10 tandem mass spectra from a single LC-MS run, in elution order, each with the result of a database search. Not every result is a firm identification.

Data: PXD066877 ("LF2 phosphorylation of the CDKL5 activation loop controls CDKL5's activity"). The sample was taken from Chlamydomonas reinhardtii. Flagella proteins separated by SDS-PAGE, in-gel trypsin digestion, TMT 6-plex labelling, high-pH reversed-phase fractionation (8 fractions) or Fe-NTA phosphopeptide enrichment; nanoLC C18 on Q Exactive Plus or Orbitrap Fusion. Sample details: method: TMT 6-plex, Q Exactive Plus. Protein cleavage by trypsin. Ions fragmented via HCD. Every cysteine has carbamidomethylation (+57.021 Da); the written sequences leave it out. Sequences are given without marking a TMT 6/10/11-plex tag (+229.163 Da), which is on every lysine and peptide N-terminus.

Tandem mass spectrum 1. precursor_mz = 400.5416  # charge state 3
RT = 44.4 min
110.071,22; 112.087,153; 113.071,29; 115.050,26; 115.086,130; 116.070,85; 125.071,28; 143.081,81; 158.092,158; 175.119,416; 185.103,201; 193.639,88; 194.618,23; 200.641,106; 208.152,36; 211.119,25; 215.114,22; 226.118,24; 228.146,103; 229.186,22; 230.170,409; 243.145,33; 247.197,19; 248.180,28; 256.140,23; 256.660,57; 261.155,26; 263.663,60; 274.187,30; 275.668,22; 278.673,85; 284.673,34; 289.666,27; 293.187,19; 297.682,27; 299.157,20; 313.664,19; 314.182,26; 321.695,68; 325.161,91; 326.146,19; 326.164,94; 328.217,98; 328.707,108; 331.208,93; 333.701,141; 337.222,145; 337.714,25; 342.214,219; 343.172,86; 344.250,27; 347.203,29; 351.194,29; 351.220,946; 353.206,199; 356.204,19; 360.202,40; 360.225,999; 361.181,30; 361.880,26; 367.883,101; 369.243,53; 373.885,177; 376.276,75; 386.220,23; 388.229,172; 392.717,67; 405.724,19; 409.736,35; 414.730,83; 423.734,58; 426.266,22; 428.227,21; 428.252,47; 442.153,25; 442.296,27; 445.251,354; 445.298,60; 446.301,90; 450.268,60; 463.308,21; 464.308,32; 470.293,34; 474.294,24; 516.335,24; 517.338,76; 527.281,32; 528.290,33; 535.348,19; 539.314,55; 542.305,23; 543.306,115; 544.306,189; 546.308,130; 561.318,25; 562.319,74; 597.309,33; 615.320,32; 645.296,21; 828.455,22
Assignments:
y1 +R: 175.119
y2 +V: 274.187
y3 +G: 331.208
y4 +G: 388.229
y4^2: 194.618
y5 +G: 445.251
b1^2 +R: 193.639
y1-NH3: 158.092
y3-NH3: 314.182
y5-NH3: 428.227
y6-H2O: 528.290
y7-H3PO4: 615.320
b2-NH3: 470.293
b3-H3PO4^2: 278.673
b6-H3PO4^2: 386.220
b7-H3PO4: 828.455
b7-H3PO4^2: 414.730
prec-H3PO4^3: 367.883
immonium R-NH3: 112.087
cleaved tag: 230.170
Best hit: RTS(ph)TGGGVR
Reliability: probable
Alternatives: RT(ph)STGGGVR [outside chance]
The doubt is over which residue is modified.
Chemical formula: C42[13C]4H84N16[15N]O18P

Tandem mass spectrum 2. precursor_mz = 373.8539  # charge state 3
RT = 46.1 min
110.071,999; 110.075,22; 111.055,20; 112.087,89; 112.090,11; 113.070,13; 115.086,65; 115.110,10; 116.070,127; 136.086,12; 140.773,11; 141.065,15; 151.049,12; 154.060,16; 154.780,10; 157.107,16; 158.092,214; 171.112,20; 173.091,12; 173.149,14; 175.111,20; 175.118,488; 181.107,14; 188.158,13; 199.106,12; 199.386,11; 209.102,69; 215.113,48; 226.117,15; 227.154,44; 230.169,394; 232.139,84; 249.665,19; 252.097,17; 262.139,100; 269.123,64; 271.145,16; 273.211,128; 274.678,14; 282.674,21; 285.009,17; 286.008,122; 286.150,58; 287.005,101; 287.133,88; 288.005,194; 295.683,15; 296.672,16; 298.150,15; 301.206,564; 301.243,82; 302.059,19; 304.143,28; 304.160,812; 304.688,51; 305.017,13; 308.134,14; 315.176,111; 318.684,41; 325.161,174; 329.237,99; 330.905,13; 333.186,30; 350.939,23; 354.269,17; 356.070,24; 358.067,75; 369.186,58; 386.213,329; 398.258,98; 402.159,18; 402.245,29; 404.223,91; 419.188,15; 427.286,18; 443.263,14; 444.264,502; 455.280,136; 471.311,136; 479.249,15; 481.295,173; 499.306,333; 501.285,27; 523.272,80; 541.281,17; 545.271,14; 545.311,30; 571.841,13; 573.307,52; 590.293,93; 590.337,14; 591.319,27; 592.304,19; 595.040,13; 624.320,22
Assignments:
y1 +R: 175.118
y2 +G: 232.139
b1 +A: 301.206
b2 +P: 398.258
b3 +T: 499.306
b4^2 +H: 318.684
y1-H2O: 157.107
y1-NH3: 158.092
y2-NH3: 215.113
y3-H3PO4: 315.176
y4-H3PO4: 386.213
y5-H3PO4: 523.272
y5-H3PO4^2: 262.139
y6-H3PO4: 624.320
b3-H2O: 481.295
a1: 273.211
a3: 471.311
internal PT-CO: 171.112
internal HA-CO: 181.107
internal PT: 199.106
internal HA: 209.102
immonium H: 110.071
immonium R-NH3: 112.087
cleaved tag: 230.169
Best hit: APTHAT(ph)GR
Reliability: uncertain
Alternatives: APT(ph)HATGR [uncertain]
The doubt is over which residue is modified.

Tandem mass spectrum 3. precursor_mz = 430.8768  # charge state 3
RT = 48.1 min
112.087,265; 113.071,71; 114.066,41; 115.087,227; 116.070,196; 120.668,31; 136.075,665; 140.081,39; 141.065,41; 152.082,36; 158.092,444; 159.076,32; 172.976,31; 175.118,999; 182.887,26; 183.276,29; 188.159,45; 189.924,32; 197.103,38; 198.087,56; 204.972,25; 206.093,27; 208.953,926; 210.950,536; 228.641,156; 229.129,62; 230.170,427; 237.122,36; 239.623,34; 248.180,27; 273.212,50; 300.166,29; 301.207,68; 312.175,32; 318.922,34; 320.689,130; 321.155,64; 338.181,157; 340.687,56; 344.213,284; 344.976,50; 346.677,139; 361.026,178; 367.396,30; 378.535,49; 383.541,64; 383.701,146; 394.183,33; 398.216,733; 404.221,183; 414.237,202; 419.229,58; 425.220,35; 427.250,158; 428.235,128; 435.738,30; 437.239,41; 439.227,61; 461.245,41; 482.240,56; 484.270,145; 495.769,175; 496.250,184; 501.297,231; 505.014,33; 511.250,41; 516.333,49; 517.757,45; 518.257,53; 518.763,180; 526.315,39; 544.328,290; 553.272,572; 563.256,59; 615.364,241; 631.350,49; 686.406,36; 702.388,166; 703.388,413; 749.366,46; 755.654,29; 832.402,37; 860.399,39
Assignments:
y1 +R: 175.118
y2 +Y: 338.181
y3 +T: 439.227
y4 +G: 496.250
y5 +G: 553.272
y7^2 +GR: 383.701
b1 +N: 344.213
y1-NH3: 158.092
y2-NH3: 321.155
y4-H2O^2: 239.623
y6-NH3^2: 346.677
y7-NH3: 749.366
y8-H3PO4^2: 425.220
b2-H3PO4: 427.250
b3-H3PO4: 484.270
b4-H3PO4^2: 320.689
b7-H3PO4^2: 428.235
prec-H3PO4^3: 398.216
internal GT-H2O: 141.065
internal GT: 159.076
immonium R-NH3: 112.087
immonium Y: 136.075
cleaved tag: 230.170
Best hit: NT(ph)GRGGTYR
Reliability: secure
Chemical formula: C47[13C]4H85N17[15N]O19P | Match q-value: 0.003

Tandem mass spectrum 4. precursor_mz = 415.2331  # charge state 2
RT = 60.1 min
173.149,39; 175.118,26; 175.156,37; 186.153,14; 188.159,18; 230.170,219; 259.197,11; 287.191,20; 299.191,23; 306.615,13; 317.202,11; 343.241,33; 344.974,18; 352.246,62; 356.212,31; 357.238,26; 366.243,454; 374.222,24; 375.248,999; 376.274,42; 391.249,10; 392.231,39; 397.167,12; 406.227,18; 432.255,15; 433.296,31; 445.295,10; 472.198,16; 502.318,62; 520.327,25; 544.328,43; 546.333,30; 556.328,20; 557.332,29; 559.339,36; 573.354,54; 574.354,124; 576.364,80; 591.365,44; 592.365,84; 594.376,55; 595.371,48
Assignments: none
Best hit: none found

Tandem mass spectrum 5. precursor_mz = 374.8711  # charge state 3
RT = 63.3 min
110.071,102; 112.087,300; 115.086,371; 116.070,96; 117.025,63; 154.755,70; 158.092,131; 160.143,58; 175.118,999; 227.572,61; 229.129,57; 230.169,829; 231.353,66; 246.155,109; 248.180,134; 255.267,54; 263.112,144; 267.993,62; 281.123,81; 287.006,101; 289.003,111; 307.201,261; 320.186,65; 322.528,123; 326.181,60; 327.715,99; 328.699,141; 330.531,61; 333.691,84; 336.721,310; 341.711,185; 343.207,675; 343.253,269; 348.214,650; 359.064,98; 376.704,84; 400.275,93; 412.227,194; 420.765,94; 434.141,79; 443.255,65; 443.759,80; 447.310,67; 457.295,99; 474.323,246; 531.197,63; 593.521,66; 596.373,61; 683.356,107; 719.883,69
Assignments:
y1 +R: 175.118
y2 +A: 246.155
y3 +P: 343.207
b1 +I: 343.253
b2 +G: 400.275
b3 +G: 457.295
b4^2 +R: 307.201
y1-NH3: 158.092
y2-NH3: 229.129
y3-NH3: 326.181
y4-H3PO4: 412.227
b4-NH3: 596.373
b5-H3PO4^2: 341.711
immonium R-NH3: 112.087
cleaved tag: 230.169
Best hit: IGGRS(ph)PAR
Reliability: secure
Chemical formula: C41[13C]4H81N15[15N]O15P | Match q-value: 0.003

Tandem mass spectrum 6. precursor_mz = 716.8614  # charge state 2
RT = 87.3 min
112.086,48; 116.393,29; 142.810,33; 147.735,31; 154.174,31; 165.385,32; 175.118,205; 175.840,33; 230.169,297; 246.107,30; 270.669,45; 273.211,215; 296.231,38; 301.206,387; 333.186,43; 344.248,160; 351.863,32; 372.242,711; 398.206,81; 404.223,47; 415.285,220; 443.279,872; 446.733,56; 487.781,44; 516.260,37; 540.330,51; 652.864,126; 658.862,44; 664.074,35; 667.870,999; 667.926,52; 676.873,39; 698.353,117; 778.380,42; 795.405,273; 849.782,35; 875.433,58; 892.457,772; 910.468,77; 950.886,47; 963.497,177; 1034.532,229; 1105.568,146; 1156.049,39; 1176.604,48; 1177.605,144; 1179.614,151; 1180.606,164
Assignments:
y1 +R: 175.118
y3 +AS: 333.186
y4 +A: 404.223
b1 +A: 301.206
b2 +A: 372.242
b3 +A: 443.279
b4 +P: 540.330
y8-H3PO4: 698.353
y9-H3PO4: 795.405
y9-H3PO4^2: 398.206
y10-H3PO4: 892.457
y10-H3PO4^2: 446.733
y11-H3PO4: 963.497
y12-H3PO4: 1034.532
a1: 273.211
a2: 344.248
a3: 415.285
prec-H3PO4^2: 667.870
immonium R-NH3: 112.086
cleaved tag: 230.169
Best hit: AAAPPPAGS(ph)AASR
Reliability: secure
Chemical formula: C55[13C]4H99N17[15N]O21P | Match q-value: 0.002

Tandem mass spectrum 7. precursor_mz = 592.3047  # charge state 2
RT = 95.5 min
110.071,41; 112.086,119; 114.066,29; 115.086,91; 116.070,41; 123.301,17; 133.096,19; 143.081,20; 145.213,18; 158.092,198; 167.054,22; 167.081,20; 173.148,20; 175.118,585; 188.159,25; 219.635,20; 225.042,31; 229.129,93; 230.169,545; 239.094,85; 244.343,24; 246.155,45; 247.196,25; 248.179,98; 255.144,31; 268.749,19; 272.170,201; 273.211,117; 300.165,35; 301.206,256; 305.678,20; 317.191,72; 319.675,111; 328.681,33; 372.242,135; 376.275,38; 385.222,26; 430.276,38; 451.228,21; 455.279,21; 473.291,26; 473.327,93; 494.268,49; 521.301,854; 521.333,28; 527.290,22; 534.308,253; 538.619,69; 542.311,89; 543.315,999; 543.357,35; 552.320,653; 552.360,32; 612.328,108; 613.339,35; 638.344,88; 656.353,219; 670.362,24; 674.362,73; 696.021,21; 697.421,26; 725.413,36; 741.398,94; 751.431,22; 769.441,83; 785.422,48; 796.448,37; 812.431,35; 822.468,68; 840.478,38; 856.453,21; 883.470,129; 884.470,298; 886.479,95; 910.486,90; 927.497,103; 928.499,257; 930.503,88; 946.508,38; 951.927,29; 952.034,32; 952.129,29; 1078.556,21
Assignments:
y1 +R: 175.118
y2 +A: 246.155
y3 +A: 317.191
y4 +L: 430.276
b1 +A: 301.206
b2 +A: 372.242
b3 +T: 473.291
y1-NH3: 158.092
y2-NH3: 229.129
y3-NH3: 300.165
y5-NH3: 527.290
y6-H3PO4: 613.339
y8-H3PO4: 785.422
b3-H2O: 455.279
b4-H3PO4: 542.311
b5-H3PO4: 656.353
b6-H3PO4: 769.441
b7-H3PO4: 840.478
a1: 273.211
prec-H3PO4^2: 543.315
immonium R-NH3: 112.086
cleaved tag: 230.169
Best hit: AATS(ph)NLAAR
Reliability: secure
Chemical formula: C43[13C]4H84N14[15N]O18P | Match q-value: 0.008

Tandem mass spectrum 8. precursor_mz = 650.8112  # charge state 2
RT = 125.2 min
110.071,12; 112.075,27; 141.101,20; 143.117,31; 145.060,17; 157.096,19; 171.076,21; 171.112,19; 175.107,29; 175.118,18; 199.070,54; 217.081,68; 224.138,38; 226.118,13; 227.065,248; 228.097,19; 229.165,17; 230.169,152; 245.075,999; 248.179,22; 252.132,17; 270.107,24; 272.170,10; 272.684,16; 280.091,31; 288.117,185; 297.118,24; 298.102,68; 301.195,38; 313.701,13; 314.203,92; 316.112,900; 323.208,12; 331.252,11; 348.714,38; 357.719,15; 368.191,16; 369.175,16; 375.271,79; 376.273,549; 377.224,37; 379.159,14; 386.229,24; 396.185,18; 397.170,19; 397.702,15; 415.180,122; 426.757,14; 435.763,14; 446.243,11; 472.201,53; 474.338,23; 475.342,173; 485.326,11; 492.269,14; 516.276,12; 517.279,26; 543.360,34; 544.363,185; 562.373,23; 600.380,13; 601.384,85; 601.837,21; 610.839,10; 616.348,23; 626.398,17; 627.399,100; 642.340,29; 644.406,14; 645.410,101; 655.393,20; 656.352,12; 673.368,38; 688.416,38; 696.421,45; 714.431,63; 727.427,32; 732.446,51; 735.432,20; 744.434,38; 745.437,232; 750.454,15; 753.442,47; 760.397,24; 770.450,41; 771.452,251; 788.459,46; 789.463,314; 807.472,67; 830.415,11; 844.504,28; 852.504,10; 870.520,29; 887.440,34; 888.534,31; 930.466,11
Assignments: none
Best hit: no peptide assigned

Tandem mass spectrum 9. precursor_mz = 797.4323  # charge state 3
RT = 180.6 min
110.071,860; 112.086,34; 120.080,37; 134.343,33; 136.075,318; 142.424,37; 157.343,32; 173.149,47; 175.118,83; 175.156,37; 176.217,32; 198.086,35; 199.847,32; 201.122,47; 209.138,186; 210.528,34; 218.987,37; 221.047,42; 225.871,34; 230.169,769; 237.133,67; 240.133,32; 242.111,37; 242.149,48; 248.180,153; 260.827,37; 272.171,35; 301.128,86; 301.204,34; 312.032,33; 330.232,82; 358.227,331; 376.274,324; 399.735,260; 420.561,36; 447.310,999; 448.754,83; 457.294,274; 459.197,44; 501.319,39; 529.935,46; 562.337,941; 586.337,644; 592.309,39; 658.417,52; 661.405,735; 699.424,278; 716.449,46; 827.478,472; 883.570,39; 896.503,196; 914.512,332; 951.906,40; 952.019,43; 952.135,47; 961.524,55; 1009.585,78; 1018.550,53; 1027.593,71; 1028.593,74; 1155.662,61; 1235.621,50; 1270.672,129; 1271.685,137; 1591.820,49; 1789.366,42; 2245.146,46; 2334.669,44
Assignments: none
Best hit: not identified
A peptide near this m/z would explain some peaks: QVELQSLQDTGYHVDAK, 3+, precursor 797.10. Ions: y1 376.274, y2 447.310, b2 457.294, y3 562.337, b3 586.337, y4 661.405, b4 699.424, b5 827.478, b6 914.512, y6 961.524, y7 1018.550, b7 1027.593, b8 1155.662, b12 1591.820

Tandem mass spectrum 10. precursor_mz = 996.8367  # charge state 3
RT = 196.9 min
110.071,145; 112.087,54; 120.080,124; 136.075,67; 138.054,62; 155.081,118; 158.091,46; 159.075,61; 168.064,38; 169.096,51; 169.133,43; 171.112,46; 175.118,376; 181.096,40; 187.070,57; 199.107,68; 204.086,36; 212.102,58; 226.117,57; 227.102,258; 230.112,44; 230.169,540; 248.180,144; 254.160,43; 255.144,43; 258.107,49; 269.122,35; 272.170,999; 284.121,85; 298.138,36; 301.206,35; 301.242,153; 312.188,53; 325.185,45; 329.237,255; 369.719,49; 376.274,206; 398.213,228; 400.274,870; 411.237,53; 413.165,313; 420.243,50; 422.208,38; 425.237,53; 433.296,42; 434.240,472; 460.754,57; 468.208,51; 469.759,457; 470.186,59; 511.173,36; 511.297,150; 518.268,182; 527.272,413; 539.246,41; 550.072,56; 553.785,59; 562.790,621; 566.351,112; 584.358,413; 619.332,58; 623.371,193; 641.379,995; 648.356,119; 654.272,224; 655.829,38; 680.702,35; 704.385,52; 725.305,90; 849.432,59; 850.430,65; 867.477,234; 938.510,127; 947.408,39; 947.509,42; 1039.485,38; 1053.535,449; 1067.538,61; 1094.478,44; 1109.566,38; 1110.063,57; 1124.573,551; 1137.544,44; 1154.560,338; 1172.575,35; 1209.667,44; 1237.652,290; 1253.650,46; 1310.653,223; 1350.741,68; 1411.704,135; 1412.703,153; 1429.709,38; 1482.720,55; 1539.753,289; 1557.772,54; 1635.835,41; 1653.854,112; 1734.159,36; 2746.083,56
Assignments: none
Best hit: unknown